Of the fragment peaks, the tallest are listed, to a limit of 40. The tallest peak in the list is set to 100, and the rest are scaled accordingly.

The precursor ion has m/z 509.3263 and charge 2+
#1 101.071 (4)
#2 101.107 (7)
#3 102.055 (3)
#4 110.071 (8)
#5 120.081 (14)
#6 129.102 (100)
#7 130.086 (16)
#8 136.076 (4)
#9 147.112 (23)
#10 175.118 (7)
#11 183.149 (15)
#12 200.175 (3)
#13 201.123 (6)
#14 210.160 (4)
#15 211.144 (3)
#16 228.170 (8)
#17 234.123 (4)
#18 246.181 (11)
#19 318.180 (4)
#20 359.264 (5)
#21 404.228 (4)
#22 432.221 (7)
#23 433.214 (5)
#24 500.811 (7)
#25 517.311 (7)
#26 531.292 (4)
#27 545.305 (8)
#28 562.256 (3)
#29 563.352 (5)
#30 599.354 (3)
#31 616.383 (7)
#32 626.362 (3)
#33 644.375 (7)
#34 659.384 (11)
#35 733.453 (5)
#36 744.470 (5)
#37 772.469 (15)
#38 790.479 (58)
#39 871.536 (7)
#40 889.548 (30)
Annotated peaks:
147.112: y1 +K
246.181: y2 +V
359.264: y3 +L
563.352: y5 +GF
733.453: y7 +GL
790.479: y8 +G
889.548: y9 +V
228.170: b2 +KV
659.384: b7
772.469: b8 +L
871.536: b9 +V
129.102: y1-18
130.086: y1-17
210.160: b2-18
211.144: b2-17
101.107: a1
200.175: a2
744.470: a8
500.811: prec-17^2
318.180: int(LGF)
120.081: immonium F
Ranking:
1. KVGGLGFLVK (very strong, 99%)
Theoretical neutral mass: 1016.6383 Da | Mass error: -0.2 ppm | Cleavages seen: 7 of 9

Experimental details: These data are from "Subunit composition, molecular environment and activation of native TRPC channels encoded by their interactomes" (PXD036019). Species in the dataset: Mus musculus and Rattus norvegicus. Sample conditions: material: brain plasma membrane-enriched fraction; genotype: TRPC1 knockout; treatment: affinity purification with anti-TRPC1 antibodies (1A+1B); extract: solubilised in ComplexioLyte CL-91. Proteins were proteolysed with trypsin.